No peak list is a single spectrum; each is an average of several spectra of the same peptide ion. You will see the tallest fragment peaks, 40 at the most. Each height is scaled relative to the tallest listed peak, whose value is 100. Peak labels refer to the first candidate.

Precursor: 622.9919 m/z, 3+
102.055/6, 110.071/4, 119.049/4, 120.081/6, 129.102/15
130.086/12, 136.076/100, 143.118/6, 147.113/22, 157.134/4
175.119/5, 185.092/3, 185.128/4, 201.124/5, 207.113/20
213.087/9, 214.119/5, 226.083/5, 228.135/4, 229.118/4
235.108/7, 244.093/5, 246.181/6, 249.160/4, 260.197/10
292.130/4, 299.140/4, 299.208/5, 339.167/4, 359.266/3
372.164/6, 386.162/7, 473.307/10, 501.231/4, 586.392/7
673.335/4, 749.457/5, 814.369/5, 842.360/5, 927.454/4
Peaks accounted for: [(147.11, "y1"), (260.20, "y2"), (359.27, "y3"), (473.31, "y5"), (586.39, "y6"), (749.46, "y7"), (235.11, "b2"), (292.13, "b3"), (842.36, "b8"), (129.10, "y1-18"), (130.09, "y1-17"), (207.11, "a2"), (814.37, "a8"), (157.13, "int AL-28"), (185.13, "int AL"), (201.12, "int LS"), (214.12, "int GGV"), (228.14, "int IGG"), (136.08, "imm. Y")]
Assignment: YAGLSEQALYYIGGVIK and a sodium ion in place of a proton (+21.982 Da), position not fixed by the fragments [99%]
Protein match: Glutamine synthetase (glnA, P0A9C5); Residues: 288-304

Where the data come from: The origin of the sample is Escherichia coli. Fragmentation by HCD.